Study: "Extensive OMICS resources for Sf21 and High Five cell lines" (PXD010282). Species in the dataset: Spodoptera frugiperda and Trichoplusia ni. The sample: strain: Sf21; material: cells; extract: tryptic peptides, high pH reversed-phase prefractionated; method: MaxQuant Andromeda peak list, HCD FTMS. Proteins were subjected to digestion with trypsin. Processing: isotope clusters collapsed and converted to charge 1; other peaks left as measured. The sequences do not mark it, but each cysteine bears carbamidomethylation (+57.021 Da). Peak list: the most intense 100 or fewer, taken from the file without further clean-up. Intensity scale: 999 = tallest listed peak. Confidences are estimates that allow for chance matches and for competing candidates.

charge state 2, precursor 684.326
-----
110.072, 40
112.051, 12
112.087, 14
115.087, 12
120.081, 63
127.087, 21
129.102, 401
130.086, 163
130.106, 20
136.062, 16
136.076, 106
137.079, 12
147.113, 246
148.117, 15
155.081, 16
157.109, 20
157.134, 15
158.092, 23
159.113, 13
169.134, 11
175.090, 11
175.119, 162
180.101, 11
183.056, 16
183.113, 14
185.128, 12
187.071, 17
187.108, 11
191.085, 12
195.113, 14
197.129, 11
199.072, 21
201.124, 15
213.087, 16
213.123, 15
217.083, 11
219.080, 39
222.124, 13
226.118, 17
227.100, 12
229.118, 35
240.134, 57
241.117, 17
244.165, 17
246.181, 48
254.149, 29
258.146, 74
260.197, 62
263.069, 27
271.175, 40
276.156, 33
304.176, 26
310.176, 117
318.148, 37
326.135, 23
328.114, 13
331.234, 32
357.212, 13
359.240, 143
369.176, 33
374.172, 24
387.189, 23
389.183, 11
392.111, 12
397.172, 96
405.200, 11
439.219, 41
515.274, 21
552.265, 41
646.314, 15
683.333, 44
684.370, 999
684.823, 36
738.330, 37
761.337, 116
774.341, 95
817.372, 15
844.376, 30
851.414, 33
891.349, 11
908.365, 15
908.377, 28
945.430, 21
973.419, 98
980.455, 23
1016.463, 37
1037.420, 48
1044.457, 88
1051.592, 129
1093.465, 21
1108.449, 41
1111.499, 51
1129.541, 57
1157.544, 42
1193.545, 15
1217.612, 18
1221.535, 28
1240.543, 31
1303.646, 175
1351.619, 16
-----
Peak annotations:
147.113: y1 +K
260.197: y2 +L
331.234: y3 +A
304.176: b2 +RF
515.274: b4 +PN
646.314: b5 +M
761.337: b6 +D
908.377: b7 +M[Oxidation]
1037.420: b8 +E
1108.449: b9 +A
1221.535: b10 +L
129.102: y1-H2O
130.086: y1-NH3
1193.545: y10-H2O
844.376: b7-CH4SO
891.349: b7-NH3
973.419: b8-CH4SO
1044.457: b9-CH4SO
1157.544: b10-CH4SO
392.111: int DM[Oxidation]E
112.087: imm. R-NH3
120.081: imm. F
130.106: y1-H2O iso1
148.117: y1 iso1
Call: RFPNMDM[Oxidation]EALK
Confidence: 0.99
Next best: nothing close
Modifications: oxidation on M7
Cleavages seen: 8 of 10
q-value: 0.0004